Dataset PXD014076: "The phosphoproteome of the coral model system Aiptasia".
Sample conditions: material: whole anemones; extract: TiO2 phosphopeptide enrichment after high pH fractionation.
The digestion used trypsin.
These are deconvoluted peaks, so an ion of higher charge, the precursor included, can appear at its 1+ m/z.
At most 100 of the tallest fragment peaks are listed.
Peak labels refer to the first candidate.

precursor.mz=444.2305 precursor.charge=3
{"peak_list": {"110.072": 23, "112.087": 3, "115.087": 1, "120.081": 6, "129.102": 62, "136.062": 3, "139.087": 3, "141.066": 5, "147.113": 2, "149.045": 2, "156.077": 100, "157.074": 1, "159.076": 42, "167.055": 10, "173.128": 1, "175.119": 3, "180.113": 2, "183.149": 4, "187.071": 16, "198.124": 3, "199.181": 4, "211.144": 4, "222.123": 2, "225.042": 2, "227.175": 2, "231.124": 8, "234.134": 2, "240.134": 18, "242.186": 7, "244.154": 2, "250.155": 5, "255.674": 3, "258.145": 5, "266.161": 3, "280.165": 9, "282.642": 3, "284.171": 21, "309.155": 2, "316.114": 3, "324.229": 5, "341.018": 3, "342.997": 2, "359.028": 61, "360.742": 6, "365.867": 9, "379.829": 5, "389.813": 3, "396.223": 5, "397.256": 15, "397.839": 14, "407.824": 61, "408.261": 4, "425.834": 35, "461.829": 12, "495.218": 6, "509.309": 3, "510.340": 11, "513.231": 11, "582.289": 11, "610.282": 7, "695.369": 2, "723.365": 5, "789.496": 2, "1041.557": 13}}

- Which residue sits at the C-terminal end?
  The residue is histidine (H).

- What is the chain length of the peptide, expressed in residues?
  11 residues long.

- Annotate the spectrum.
  156.077: y(1) +H | 284.171: y(2) +K | 397.256: y(3) +I | 510.340: y(4) +I | 255.674: y(4)^2 | 360.742: y(6)^2 +PL | 187.071: b(2) +DA | 316.114: b(3) +E | 266.161: y(2)-H2O | 789.496: y(7)-H3PO4 | 513.231: b(5)-H3PO4 | 610.282: b(6)-H3PO4 | 723.365: b(7)-H3PO4 | 159.076: a(2) | 324.229: int PLI | 110.072: Imm-H

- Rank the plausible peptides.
  * DAEKS(ph)PLIIKH, 99%

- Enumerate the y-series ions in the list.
  y1, y2, y3, y4 and y6.